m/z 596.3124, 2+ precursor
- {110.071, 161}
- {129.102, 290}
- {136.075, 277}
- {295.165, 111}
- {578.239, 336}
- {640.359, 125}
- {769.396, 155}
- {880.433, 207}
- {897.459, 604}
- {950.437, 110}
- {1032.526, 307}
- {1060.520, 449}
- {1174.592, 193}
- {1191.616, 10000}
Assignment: KLFNHEQYL
Confidence: 0.99
PTMs: none
Elemental formula: C56H82N14O15
Calculated monoisotopic mass: 1190.6084 Da
Error: +1.5 ppm
Explained intensity: 94%
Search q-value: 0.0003
Protein: Zinc finger protein 611 (ZNF611, Q8N823)
Protein positions: 266-274
Species: Homo sapiens
Order not fixed by the main ion series: K1-L2, F3-H5
Matched peaks:
- {110.071, 161} immonium H
- {129.102, 290} n/a
- {136.075, 277} immonium Y
- {295.165, 111} y2
- {578.239, 336} n/a
- {640.359, 125} b5
- {769.396, 155} b6
- {880.433, 207} b7-NH3
- {897.459, 604} b7
- {950.437, 110} y7
- {1032.526, 307} a8
- {1060.520, 449} b8
- {1174.592, 193} n/a
- {1191.616, 10000} prec

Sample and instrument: Source species: Homo sapiens. Sample details: run type: fraction series; strain: SK-N-MC expressing HLA-A*02:01; material: cells; health: Ewing sarcoma; treatment: untreated; extract: HLA class I peptides (bb7.2 immunoprecipitation); fraction: 10. The peptides went into the measurement without being digested by a protease. Acquisition was done on Orbitrap Fusion.